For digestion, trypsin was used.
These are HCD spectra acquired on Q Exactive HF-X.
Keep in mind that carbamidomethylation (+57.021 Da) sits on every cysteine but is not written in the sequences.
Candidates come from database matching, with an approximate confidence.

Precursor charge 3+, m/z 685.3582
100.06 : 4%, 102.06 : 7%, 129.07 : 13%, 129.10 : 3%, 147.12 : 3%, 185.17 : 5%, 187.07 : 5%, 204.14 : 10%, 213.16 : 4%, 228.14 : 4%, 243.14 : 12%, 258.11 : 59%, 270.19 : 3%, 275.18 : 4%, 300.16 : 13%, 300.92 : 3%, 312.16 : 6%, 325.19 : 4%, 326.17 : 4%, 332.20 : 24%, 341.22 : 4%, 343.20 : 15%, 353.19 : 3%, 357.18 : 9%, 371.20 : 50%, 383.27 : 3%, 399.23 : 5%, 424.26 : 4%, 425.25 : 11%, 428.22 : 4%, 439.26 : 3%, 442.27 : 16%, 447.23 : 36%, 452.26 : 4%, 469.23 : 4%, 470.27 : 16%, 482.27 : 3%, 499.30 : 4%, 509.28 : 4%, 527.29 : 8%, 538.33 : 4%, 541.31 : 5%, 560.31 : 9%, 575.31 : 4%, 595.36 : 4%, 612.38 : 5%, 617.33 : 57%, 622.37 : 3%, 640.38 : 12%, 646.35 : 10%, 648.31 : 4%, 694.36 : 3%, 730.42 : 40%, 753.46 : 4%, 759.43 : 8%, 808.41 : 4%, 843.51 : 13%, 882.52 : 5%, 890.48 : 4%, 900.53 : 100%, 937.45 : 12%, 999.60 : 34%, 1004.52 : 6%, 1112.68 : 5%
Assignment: RTTFSTNELNMLAEEIGK
Confidence: probable, 90%
Mods: none
Elemental formula: C87H144N24O31S
Error: +18.4 ppm
Share of listed intensity explained: 11%
Bonds covered: 10 of 17
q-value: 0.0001
Precursor neutral mass: 2053.053 Da
Order not fixed by the main ion series: R1-T6, E14-I16
Annotation: y1 = 147.12, y2 = 204.14, y5 = 575.31, y6 = 646.35, y7 = 759.43, y8 = 890.48, y9 = 1004.52, b6 = 694.36, b7 = 808.41, b8 = 937.45, b8++ = 469.23, b11++ = 648.31, y1-H2O = 129.10, imm. E = 102.06